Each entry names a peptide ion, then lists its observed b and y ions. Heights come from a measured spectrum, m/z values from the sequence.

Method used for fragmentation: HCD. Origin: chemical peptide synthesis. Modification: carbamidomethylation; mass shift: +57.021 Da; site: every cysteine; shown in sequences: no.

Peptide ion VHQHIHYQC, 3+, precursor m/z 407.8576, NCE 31
179.048;1000 (y1)
237.135;665 (b2)
365.193;324 (b3)
376.701;566 (b6^2)
458.233;134 (b7^2)
502.252;315 (b4)
522.262;137 (b8^2)
615.336;372 (b5)
752.395;286 (b6)
985.431;88 (y7)

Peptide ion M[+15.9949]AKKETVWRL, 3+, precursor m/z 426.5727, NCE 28
132.102;7 (y1)
219.080;35 (b2)
237.645;18 (y3^2)
238.138;6 (b4^2)
287.179;49 (y4^2)
288.203;62 (y2)
302.660;64 (b5^2)
337.703;14 (y5^2)
347.175;13 (b3)
353.184;50 (b6^2)
402.718;53 (b7^2)
466.272;77 (y7^2)
474.282;1000 (y3)
530.319;111 (y8^2)
565.838;127 (y9^2)
573.351;301 (y4)
573.808;7 (b9^2)
604.312;47 (b5)
674.398;162 (y5)
705.360;23 (b6)
803.441;54 (y6)
931.536;25 (y7)

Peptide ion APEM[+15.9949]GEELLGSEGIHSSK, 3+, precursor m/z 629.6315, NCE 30
147.113;145 (y1)
169.097;163 (b2)
229.622;22 (y4^2)
234.145;94 (y2)
298.140;57 (b3)
314.674;38 (y6^2)
321.177;202 (y3)
379.196;42 (y7^2)
422.712;115 (y8^2)
445.175;52 (b4)
451.222;333 (y9^2)
458.236;223 (y4)
502.197;31 (b5)
507.764;200 (y10^2)
564.306;75 (y11^2)
571.320;61 (y5)
628.341;346 (y6)
631.239;75 (b6)
721.860;70 (y14^2)
757.384;195 (y7)
760.282;504 (b7)
795.377;61 (y15^2)
844.416;270 (y8)
859.899;71 (y16^2)
873.366;694 (b8)
901.437;1000 (y9)
908.425;44 (y17^2)
986.450;64 (b9)
1014.521;160 (y10)
1043.471;94 (b10)
1127.605;54 (y11)

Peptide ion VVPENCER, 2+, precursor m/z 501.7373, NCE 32
175.119;35 (y1)
199.144;103 (b2)
304.162;12 (y2)
402.669;1000 (y6^2)
452.203;14 (y7^2)
464.192;25 (y3)
578.235;228 (y4)
707.278;224 (y5)
804.331;624 (y6)
903.399;3 (y7)

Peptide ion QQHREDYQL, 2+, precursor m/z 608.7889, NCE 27
132.102;54 (y1)
257.124;172 (b2)
260.160;200 (y2)
394.183;60 (b3)
397.681;79 (b6^2)
423.224;103 (y3)
479.212;589 (b7^2)
480.730;192 (y7^2)
543.242;1000 (b8^2)
544.760;50 (y8^2)
679.327;61 (b5)
794.354;282 (b6)
823.394;187 (y6)
957.417;410 (b7)
960.453;588 (y7)
1085.476;45 (b8)